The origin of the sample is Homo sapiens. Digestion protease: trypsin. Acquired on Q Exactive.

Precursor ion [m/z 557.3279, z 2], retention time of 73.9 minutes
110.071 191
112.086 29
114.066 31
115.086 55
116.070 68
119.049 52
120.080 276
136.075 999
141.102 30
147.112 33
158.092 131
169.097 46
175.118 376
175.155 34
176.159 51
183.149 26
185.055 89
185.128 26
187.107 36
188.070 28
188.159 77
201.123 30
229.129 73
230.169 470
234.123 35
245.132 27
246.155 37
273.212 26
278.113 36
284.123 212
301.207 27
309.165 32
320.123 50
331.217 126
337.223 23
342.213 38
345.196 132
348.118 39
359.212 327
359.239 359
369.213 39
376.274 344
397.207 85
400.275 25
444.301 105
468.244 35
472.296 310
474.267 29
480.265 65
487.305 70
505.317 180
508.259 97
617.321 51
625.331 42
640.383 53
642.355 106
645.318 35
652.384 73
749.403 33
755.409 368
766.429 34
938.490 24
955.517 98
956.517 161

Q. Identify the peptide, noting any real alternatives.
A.
1) (+229.16)-ELPADLAR: very high

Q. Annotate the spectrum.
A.
- immonium R-17, 112.09
- y1-17, 158.09
- y1, 175.12
- y2-17, 229.13
- intact tag, 230.17
- y2, 246.16
- internal-PAD, 284.12
- a1, 331.22
- y3-17, 342.21
- b1, 359.21
- y3, 359.24
- internal-LPAD, 397.21
- a2, 444.30
- internal-PADLA, 468.24
- b2, 472.30
- y4, 474.27
- y6-17, 625.33
- b4, 640.38
- y6, 642.36
- b5, 755.41

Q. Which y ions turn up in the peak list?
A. y1, y2, y3, y4 and y6.

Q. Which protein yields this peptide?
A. Leucine-rich repeat-containing protein 47 (LRRC47, Q8N1G4), residues 143 to 150.

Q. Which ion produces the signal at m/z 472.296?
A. That peak, m/z 472.296, is b2: the first 2 residues (EL), charge 1+.

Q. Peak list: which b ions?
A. b1, b2, b4 and b5.